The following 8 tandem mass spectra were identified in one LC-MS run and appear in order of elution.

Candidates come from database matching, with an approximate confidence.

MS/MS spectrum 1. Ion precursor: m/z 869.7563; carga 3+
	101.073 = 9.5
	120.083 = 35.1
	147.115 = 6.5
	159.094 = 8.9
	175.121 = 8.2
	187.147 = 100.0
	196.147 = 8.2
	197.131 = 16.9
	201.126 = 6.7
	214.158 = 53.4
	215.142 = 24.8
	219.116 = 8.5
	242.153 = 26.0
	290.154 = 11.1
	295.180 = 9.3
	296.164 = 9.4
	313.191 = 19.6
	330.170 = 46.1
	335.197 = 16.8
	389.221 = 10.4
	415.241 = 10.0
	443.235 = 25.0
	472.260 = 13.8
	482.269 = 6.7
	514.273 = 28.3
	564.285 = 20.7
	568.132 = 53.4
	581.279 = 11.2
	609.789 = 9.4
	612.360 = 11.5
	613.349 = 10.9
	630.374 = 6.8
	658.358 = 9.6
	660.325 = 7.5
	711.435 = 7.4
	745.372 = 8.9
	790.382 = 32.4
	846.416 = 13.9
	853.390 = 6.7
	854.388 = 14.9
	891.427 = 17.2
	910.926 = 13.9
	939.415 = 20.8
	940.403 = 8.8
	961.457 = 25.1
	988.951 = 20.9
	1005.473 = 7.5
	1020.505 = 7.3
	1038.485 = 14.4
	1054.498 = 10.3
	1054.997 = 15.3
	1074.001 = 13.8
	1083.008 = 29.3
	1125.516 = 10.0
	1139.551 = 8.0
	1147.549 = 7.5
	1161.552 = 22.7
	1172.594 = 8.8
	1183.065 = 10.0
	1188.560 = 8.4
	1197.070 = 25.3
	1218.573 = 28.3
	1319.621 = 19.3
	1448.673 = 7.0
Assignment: TIDLGWTISDEDKQNTPEPYER (0.99)
Molecular formula: C113H171N29O42
Monoisotopic mass: 2606.2136 Da
Ion assignments:
101.073	Imm-Q
159.094	Imm-W
175.121	y1
187.147	a2
197.131	b2-H2O
215.142	b2
330.170	b3
482.269	b5-H2O
564.285	y4
790.382	y6
854.388	y14++
891.427	y7
910.926	y15++
961.457	y16++
1005.473	y8
1054.498	y17++
1054.997	y17++ isotope
1074.001	y18-H2O++
1083.008	y18++
1139.551	y19++
1188.560	y20-NH3++
1197.070	y20++
Probable second peptide in the scan: QIAFAVVGDGEAETGPSMTSWHSTK, 3+, precursor 869.42. Ions: y1 147.115, b2 242.153, b3 313.191, y3 335.197, y4 472.260, b6 630.374, y6 745.372, y7 846.416, y10 1161.552, y11 1218.573, y12 1319.621, y13 1448.673

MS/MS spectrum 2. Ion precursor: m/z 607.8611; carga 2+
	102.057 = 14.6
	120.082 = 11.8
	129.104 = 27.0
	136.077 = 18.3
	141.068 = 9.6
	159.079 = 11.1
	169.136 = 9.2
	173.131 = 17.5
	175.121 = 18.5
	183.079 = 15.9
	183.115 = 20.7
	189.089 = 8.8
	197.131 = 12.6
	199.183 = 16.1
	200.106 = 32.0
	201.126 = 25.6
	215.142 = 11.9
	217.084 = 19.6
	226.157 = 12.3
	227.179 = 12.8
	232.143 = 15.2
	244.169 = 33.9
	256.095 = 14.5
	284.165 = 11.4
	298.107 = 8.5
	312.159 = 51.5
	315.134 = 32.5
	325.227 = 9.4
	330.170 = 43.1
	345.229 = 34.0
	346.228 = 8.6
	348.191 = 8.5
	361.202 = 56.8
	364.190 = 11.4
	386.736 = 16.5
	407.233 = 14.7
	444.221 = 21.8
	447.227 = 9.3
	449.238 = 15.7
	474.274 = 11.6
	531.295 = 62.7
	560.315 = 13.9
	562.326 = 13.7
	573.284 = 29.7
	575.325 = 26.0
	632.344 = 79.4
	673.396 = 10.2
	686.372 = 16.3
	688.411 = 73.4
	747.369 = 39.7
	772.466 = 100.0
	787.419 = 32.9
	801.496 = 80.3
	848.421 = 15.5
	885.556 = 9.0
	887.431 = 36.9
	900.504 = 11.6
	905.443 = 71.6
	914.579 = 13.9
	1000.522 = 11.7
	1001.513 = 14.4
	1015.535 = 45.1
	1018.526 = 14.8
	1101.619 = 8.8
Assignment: LSELPLLTNSK (0.99)
Molecular formula: C54H95N13O18
Monoisotopic mass: 1213.6918 Da
Ion assignments:
102.057	Imm-E
129.104	y1-H2O
173.131	a2
183.115	b2-H2O
201.126	b2
312.159	b3-H2O
330.170	b3
348.191	y3
386.736	y7++
449.238	y4
562.326	y5
772.466	y7
885.556	y8
1101.619	y10
Probable second peptide in the scan: KPVSYLLLGTDTGELGR, 3+, precursor 607.01. Ions: y1 175.121, b2 226.157, y2 232.143, b3 325.227, y3 345.229, y4 474.274, y5 531.295, b5 575.325, y6 632.344, b6 688.411, y7 747.369, b7 801.496, y8 848.421, y9 905.443, b8 914.579, y10 1018.526

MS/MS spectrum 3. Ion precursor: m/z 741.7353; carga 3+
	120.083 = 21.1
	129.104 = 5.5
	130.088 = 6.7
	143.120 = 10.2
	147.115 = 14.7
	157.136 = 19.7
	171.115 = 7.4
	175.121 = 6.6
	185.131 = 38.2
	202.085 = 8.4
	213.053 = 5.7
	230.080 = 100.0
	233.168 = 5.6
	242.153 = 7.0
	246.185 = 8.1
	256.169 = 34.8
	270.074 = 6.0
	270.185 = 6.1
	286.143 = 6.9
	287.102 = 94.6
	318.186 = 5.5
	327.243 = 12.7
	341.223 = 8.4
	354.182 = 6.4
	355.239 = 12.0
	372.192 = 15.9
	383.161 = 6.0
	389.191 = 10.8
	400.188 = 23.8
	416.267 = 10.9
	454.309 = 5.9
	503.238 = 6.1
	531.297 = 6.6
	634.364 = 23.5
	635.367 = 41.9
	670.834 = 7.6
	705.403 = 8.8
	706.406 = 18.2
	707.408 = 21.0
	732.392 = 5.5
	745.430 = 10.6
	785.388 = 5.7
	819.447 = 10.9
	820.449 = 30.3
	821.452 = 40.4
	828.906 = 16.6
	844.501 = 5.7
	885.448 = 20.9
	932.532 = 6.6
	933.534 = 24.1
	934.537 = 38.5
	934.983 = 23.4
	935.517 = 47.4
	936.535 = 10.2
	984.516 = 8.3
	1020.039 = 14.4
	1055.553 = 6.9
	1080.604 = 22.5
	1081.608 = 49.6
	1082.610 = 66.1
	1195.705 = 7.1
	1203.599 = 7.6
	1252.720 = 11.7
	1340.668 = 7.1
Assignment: IAAVVLSTQHDEDVTLDQLR (0.99)
Molecular formula: C95H159N27O34
Monoisotopic mass: 2222.1543 Da
Ion assignments:
157.136	a2
175.121	y1
185.131	b2
242.153	internal AAV
256.169	b3
270.185	internal AVV
327.243	a4
341.223	internal AAVV
355.239	b4
416.267	y3
454.309	b5
531.297	y4
670.834	y11++
745.430	y6
785.388	y13++
828.906	y14++
844.501	y7
885.448	y15++
934.983	y16++
984.516	y17++
1020.039	y18++
1055.553	y19++
1203.599	y10
1340.668	y11

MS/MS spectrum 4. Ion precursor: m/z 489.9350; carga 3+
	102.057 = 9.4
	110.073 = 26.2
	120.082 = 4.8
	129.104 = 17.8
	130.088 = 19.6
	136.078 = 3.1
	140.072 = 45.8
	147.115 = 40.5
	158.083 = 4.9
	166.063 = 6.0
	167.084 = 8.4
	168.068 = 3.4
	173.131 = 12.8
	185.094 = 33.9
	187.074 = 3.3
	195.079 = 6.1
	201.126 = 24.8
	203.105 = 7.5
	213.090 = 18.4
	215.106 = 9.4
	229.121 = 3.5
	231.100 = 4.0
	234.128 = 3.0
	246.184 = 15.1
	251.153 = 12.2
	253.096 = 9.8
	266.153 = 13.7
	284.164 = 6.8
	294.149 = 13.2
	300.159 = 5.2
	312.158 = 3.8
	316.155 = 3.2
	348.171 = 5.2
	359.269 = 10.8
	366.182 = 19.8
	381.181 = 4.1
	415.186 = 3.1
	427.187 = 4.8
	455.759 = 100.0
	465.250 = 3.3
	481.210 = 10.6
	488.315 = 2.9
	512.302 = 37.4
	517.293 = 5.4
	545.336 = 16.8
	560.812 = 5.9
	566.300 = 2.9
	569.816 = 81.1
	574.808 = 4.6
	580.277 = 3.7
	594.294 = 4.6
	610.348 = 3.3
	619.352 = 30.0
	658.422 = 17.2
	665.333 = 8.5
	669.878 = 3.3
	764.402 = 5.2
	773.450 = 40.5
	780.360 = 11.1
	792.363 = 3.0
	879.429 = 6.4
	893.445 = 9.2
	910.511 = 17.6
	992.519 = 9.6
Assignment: ETVDIHDLGELVK (0.99)
Molecular formula: C64H106N16O23
Monoisotopic mass: 1466.7617 Da
Ion assignments:
102.057	a1
110.073	Imm-H
129.104	y1-H2O
130.088	y1-NH3
147.115	y1
173.131	internal TV-CO
187.074	internal GE
201.126	internal TV
203.105	a2
213.090	b2-H2O
215.106	internal VD
229.121	internal DI
231.100	b2
246.184	y2
251.153	internal IH
253.096	internal HD
300.159	internal LGE
312.158	b3-H2O
316.155	internal TVD
359.269	y3
366.182	internal DIH
415.186	internal DLGE
427.187	b4-H2O
455.759	y8++
465.250	internal VDIH
481.210	internal DIHD
488.315	y4
512.302	y9++
545.336	y5
560.812	y10-H2O++
569.816	y10++
610.348	y11-H2O++
619.352	y11++
658.422	y6
669.878	y12++
773.450	y7
792.363	b7-H2O
910.511	y8

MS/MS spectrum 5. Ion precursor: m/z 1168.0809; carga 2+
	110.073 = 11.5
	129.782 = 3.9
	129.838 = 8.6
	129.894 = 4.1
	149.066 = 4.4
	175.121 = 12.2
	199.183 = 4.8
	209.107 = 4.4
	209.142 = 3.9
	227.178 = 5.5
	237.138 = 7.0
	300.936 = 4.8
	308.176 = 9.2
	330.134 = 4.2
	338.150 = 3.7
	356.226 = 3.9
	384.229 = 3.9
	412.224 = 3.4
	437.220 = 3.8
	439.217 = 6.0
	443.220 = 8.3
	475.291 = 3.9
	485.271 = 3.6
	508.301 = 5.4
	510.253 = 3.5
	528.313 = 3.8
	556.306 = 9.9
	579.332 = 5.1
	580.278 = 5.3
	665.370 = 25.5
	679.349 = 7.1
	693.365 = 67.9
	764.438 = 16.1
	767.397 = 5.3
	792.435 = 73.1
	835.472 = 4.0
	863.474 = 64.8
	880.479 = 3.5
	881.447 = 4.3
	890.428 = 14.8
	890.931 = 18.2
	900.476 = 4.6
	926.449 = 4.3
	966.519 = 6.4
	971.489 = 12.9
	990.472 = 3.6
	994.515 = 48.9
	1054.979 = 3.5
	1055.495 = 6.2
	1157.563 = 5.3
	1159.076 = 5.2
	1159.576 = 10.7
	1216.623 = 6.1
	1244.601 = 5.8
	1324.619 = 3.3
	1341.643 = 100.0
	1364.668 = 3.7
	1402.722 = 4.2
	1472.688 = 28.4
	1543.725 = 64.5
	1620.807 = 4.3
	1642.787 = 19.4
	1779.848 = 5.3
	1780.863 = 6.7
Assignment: ILEEAHVAMPSGEGFGMAGYLR (0.99)
Molecular formula: C103H159N27O31S2
Monoisotopic mass: 2334.1137 Da
Ion assignments:
110.073	Imm-H
175.121	y1
199.183	a2
209.107	internal AH
209.142	internal HV-CO
227.178	b2
237.138	internal HV
308.176	internal AHV
330.134	internal EEA
338.150	internal EAH
356.226	b3
437.220	internal EAHV
439.217	internal HVAM
443.220	internal LEEA
485.271	b4
528.313	a5
556.306	b5
579.332	y5
665.370	a6
693.365	b6
764.438	a7
767.397	y7
792.435	b7
863.474	b8
890.428	y17++
890.931	y17++ isotope
966.519	a9
971.489	y9
990.472	y19++
994.515	b9
1157.563	y11
1159.076	precursor-H2O++
1159.576	precursor-NH3++
1324.619	y13-NH3
1341.643	y13
1364.668	b13
1472.688	y14
1543.725	y15
1642.787	y16
1779.848	y17
1780.863	y17 isotope

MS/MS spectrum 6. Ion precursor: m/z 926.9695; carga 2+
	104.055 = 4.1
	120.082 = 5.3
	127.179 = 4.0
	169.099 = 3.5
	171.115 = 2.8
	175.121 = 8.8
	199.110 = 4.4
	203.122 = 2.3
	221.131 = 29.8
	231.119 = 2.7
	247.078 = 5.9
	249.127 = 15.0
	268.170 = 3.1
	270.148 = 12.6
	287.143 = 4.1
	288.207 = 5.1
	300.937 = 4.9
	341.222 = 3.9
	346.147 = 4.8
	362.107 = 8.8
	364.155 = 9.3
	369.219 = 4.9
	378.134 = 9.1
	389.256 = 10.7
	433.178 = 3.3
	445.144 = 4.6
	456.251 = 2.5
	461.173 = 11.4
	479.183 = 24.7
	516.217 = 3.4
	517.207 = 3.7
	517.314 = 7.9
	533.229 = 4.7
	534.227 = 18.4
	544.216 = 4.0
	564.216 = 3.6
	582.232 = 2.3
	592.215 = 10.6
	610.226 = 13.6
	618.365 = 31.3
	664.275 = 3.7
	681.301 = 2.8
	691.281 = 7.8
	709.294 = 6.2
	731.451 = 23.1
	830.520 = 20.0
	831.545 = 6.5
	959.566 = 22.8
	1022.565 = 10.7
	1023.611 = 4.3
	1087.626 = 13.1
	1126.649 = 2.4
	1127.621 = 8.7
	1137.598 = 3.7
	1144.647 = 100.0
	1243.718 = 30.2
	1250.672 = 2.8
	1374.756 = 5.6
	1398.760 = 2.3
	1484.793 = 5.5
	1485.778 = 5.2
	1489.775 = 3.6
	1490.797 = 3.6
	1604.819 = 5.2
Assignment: TFDDMVGQEVITQTLR (0.99)
Molecular formula: C79H129N21O28S
Monoisotopic mass: 1851.9037 Da
Ion assignments:
104.055	Imm-M
120.082	Imm-F
175.121	y1
221.131	a2
231.119	b2-H2O
247.078	internal DM
249.127	b2
288.207	y2
346.147	b3-H2O
362.107	internal DDM
364.155	b3
378.134	internal FDD
389.256	y3
461.173	b4-H2O
479.183	b4
517.314	y4
582.232	a5
592.215	b5-H2O
610.226	b5
618.365	y5
681.301	a6
691.281	b6-H2O
709.294	b6
731.451	y6
830.520	y7
959.566	y8
1087.626	y9
1127.621	y10-NH3
1144.647	y10
1243.718	y11
1374.756	y12
1489.775	y13
1604.819	y14
Probable second peptide in the scan: TPAVSFLDPQLTYSVSK, 2+, precursor 927.00. Ions: b2 199.110, b3 270.148, b4 369.219, b5 456.251, y9 1022.565, y10 1137.598, y11 1250.672

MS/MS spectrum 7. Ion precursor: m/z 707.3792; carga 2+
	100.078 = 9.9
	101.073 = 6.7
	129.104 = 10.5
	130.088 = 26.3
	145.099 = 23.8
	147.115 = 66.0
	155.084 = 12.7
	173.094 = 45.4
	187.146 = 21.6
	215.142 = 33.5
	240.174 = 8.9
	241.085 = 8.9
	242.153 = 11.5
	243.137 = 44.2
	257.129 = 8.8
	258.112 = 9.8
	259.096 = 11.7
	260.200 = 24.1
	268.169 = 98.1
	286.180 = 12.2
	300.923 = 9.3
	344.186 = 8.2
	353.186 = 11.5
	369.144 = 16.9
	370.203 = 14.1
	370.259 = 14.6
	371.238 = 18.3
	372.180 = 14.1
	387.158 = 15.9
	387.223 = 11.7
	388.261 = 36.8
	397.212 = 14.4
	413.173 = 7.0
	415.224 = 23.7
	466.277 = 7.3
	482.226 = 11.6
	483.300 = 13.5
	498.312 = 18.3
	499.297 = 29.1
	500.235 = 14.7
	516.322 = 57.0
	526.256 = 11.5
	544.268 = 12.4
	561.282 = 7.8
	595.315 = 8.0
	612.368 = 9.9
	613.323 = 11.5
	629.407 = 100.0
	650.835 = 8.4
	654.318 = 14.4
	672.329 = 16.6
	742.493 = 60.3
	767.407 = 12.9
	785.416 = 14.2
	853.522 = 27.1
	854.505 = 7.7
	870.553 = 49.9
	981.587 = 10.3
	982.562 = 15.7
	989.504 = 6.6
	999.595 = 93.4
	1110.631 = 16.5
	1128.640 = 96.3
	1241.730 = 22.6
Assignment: LPDVDSLLGPEMK (0.90)
Molecular formula: C62H104N14O21S
Monoisotopic mass: 1412.7221 Da
Ion assignments:
129.104	y1-H2O
130.088	y1-NH3
147.115	y1
650.835	y12++
989.504	y9

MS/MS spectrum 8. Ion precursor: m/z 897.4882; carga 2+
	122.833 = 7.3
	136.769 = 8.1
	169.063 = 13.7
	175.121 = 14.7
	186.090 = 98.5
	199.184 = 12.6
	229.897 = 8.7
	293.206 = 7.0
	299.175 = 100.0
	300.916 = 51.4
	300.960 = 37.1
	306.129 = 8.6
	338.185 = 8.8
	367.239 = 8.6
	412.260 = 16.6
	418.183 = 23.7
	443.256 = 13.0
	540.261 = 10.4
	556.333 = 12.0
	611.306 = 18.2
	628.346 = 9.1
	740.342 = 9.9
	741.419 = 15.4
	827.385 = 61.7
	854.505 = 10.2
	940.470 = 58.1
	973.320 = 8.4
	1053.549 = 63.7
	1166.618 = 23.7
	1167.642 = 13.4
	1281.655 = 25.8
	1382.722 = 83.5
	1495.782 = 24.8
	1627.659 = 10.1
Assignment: GQLITDIILSEAMAYR (0.99)
Molecular formula: C79H132N20O25S
Monoisotopic mass: 1792.9393 Da
Source protein: Sugar-binding domain-containing protein (KII88_05225, A0AB35FZ24)
Organism: Leuconostoc gelidum
Ion assignments:
169.063	b2-NH3
175.121	y1
186.090	b2
299.175	b3
338.185	y2
412.260	b4
443.256	internal LITD
540.261	y4
611.306	y5
628.346	b6
740.342	y6
741.419	b7
827.385	y7
854.505	b8
940.470	y8
1053.549	y9
1166.618	y10
1281.655	y11
1382.722	y12
1495.782	y13

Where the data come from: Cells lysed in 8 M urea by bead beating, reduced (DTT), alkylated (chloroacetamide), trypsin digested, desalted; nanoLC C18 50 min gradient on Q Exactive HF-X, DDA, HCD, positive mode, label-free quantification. Sample details: material: bacterial cells; medium: meat simulation medium; time: exponential growth phase. Proteolysis was carried out with trypsin. For these measurements the instrument was Q Exactive HF-X and fragmentation was done by HCD.